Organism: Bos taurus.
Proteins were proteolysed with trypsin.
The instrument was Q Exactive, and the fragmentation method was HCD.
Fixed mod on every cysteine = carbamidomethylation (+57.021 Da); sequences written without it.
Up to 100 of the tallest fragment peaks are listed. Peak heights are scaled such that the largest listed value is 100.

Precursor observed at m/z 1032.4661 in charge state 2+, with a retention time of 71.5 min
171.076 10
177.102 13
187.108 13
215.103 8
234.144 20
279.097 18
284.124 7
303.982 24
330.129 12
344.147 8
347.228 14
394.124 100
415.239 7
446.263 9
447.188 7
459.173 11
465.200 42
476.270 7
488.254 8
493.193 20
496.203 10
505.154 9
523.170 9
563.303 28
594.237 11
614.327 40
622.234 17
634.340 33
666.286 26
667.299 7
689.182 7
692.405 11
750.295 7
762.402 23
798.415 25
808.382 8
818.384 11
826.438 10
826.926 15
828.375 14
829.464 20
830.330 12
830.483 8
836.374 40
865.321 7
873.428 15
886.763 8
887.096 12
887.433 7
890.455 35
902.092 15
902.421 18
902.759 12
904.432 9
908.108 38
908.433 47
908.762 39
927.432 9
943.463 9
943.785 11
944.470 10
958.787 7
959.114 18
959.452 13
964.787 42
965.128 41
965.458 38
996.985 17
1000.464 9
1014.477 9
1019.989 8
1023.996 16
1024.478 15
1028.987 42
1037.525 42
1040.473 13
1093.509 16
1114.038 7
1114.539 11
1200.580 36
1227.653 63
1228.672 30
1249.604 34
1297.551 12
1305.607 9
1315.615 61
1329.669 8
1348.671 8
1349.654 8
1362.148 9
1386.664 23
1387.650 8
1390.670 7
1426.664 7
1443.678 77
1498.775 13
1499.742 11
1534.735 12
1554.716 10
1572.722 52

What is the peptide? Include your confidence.
* YDDVEGANYFQQASELSK - 99%

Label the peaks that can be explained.
  234.144 y2
  279.097 b2
  330.129 internal-DDV
  344.147 internal-DVE
  347.228 y3
  394.124 b3
  459.173 internal-DDVE
  465.200 a4
  476.270 y4
  493.193 b4
  563.303 y5
  594.237 a5
  622.234 b5
  634.340 y6
  750.295 b7
  762.402 y7
  873.428 y8-NH3
  890.455 y8
  1037.525 y9
  1200.580 y10
  1554.716 y14-NH3

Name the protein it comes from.
NADH-ubiquinone oxidoreductase 75 kDa subunit, mitochondrial (NDUFS1, P15690), residues 656 to 673.

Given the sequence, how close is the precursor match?
Taking 1032.4633 as the calculated m/z, the error equals +2.7 ppm.